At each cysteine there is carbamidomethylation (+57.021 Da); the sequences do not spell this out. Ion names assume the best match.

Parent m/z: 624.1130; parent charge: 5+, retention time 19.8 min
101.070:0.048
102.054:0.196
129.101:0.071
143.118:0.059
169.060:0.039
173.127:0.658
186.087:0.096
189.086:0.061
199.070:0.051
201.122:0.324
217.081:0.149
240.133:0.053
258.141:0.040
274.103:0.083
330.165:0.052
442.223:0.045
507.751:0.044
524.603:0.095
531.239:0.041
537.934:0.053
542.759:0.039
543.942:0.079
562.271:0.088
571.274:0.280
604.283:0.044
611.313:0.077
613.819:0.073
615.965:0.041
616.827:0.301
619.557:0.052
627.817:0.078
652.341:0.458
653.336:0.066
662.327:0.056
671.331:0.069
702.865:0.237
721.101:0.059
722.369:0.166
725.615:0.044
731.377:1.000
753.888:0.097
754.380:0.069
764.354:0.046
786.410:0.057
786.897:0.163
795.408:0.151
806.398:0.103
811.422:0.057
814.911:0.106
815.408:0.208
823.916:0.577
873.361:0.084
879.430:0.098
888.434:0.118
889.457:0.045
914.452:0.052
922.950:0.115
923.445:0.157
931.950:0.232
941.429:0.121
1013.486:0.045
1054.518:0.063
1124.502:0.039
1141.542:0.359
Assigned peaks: 616.827 -> y10(2+) | 652.341 -> y11(2+) | 702.865 -> y12(2+) | 731.377 -> y13(2+) | 795.408 -> y14(2+) | 823.916 -> y15(2+) | 888.434 -> y16(2+) | 931.950 -> y17(2+) | 201.122 -> b2 | 330.165 -> b3 | 531.239 -> b5 | 1013.486 -> b9 | 542.759 -> b10(2+) | 1141.542 -> b11 | 571.274 -> b11(2+) | 627.817 -> b12(2+) | 671.331 -> b13(2+) | 764.354 -> b15(2+) | 129.101 -> y1-H2O | 258.141 -> y2-NH3 | 722.369 -> y13-H2O(2+) | 786.410 -> y14-H2O(2+) | 786.897 -> y14-NH3(2+) | 814.911 -> y15-H2O(2+) | 815.408 -> y15-NH3(2+) | 879.430 -> y16-H2O(2+) | 922.950 -> y17-H2O(2+) | 923.445 -> y17-NH3(2+) | 1124.502 -> b11-NH3 | 562.271 -> b11-H2O(2+) | 662.327 -> b13-H2O(2+) | 173.127 -> a2 | 186.087 -> GQ internal | 189.086 -> SE-CO internal | 199.070 -> SE-H2O internal | 217.081 -> SE internal | 274.103 -> SEG internal | 611.313 -> PKQEAG internal | 101.070 -> imm. Q | 102.054 -> imm. E
Best candidate: TVENSPKQEAGISEGQGTAGEEEEKKKQK, 0.99
PTMs: none; Chemical formula: C128H214N38O52; Calculated monoisotopic mass: 3115.5269 Da; Error: +0.5 ppm; Explained intensity: 82%; Protein: Density-regulated protein (DENR, O43583); Residues: 69-97; Organism: Homo sapiens; Neutral mass: 3115.529 Da; Order taken from the database: T1-V2, N4-S5, P6-E9, G20-K29

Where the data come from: The sample analysed here came from Homo sapiens. These are HCD spectra.